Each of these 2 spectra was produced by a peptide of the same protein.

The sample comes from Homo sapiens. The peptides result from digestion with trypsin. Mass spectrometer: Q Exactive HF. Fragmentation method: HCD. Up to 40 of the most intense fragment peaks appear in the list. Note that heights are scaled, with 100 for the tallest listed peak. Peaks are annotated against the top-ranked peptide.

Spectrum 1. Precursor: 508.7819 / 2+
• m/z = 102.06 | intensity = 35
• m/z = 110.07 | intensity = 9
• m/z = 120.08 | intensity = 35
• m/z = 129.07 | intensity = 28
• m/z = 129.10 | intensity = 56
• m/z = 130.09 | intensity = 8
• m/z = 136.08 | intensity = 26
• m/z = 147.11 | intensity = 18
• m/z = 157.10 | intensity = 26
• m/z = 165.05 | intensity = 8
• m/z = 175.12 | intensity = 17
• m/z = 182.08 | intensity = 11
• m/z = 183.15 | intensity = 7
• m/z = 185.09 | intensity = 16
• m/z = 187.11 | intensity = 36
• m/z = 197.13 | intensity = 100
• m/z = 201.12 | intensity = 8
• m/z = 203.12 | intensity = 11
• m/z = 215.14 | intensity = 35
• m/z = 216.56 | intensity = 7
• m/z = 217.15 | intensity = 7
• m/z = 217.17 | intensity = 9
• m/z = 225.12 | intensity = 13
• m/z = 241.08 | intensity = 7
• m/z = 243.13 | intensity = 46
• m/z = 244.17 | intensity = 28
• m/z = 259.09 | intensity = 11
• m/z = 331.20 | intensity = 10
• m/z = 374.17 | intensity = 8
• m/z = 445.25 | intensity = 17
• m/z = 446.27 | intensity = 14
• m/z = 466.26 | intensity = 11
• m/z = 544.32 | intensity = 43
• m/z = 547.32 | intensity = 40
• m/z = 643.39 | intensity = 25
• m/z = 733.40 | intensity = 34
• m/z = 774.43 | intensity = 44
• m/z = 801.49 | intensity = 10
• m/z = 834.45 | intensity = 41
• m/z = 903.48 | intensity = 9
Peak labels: y1 +R at 175.12, y4 +VNG at 445.25, y5 +V at 544.32, y6 +V at 643.39, y7 +M at 774.43, y8 +E at 903.48, b2 +LE at 243.13, b3 +M at 374.17, b2-H2O at 225.12, a2 at 215.14, E immonium at 102.06
Suggested sequence: LEMVVVNGR - 0.99
Likely interfering peptide: SPTWTALSR/2 at m/z 509.77, with b2 at 185.09, y4 at 446.27, y5 at 547.32, y6 at 733.40, y7 at 834.45

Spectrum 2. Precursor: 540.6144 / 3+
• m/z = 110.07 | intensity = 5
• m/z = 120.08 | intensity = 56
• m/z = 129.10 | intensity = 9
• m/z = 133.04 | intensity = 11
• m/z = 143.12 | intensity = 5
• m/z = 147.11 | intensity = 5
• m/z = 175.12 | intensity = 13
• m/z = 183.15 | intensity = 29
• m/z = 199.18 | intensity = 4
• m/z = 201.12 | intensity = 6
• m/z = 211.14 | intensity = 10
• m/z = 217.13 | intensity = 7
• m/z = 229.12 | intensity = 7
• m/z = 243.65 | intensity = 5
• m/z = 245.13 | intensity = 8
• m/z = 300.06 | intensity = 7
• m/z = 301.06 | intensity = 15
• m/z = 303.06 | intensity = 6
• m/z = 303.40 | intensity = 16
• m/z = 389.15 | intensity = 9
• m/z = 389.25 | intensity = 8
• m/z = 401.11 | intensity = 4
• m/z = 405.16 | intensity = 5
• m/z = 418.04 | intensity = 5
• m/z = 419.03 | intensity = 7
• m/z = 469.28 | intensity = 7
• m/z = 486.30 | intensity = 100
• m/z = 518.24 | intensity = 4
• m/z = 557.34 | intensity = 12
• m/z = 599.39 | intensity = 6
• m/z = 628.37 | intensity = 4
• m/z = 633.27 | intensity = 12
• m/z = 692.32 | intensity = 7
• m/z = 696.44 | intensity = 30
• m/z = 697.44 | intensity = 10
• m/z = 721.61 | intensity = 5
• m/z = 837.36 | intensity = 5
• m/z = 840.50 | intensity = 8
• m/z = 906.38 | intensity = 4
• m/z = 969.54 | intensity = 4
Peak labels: y1 +R at 175.12, y3 +TL at 389.25, y4 +P at 486.30, y4++ at 243.65, y5 +I at 599.39, y6 +P at 696.44, y8 +GS at 840.50, b2 +LD at 229.12, b3 +C[+57.0215] at 389.15, b5 +PF at 633.27, b7 +FG at 837.36, y4-NH3 at 469.28, y9-H2O at 969.54, b8-H2O at 906.38, a2 at 201.12, PI-CO internal at 183.15, PI internal at 211.14, PF-CO internal at 217.13, PF internal at 245.13, C[+57.0215]PF internal at 405.16, F immonium at 120.08, C(cam) immonium at 133.04
Suggested sequence: LDC[+57.0215]PFFGSPIPTLR - 0.99

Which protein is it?
Neurofascin (NFASC, O94856).

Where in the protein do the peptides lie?
LDCPFFGSPIPTLR (450-463), LEMVVVNGR (906-914).

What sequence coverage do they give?
Of the 1347 residues in the protein, the peptides cover 23, or 2%.